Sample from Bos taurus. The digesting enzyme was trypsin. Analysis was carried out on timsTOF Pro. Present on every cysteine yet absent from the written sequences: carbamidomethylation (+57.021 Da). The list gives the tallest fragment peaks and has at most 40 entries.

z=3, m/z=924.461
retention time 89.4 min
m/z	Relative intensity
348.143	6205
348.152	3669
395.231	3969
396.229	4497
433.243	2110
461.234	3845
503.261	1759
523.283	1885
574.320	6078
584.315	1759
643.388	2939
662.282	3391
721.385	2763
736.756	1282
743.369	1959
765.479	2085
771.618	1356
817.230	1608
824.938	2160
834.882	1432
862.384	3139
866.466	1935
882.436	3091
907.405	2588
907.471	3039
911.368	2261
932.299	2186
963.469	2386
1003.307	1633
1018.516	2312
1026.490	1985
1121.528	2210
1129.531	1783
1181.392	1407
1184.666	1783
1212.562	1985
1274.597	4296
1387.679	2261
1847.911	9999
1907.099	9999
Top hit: unidentified
Observed mass: 2770.361 Da
A peptide near this m/z would explain some peaks: AEFLIFM[Oxidation]NTELGAFTK (2+), giving b3 348.152, y3 395.231, b5 574.320, y8 866.466, b10 1212.562